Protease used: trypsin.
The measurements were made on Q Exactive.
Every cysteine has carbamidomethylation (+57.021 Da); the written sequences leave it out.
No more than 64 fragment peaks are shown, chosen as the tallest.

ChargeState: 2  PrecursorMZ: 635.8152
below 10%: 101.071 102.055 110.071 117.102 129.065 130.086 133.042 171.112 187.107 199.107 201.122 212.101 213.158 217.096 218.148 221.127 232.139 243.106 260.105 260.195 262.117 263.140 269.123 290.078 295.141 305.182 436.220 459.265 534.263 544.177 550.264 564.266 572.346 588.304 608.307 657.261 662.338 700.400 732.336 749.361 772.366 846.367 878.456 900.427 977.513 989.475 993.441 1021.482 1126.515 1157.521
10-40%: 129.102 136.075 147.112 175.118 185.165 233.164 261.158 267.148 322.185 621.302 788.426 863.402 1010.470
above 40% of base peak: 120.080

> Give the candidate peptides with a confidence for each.
1) IFFNQANMSAK - confident, 99%

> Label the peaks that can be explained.
120.080 imm(F) | 233.164 a2 | 863.402 y8 | 267.148 int. FF-CO | 1010.470 y9 | 261.158 b2 | 129.102 y1-H2O | 621.302 y6 | 147.112 y1 | 550.264 y5 | 749.361 y7 | 130.086 y1-NH3 | 295.141 int. FF | 305.182 y3 | 732.336 y7-NH3 | 262.117 int. FN | 101.071 imm(Q) | 218.148 y2 | 436.220 y4 | 243.106 int. NQ | 201.122 y2-NH3 | 993.441 y9-NH3 | 846.367 y8-NH3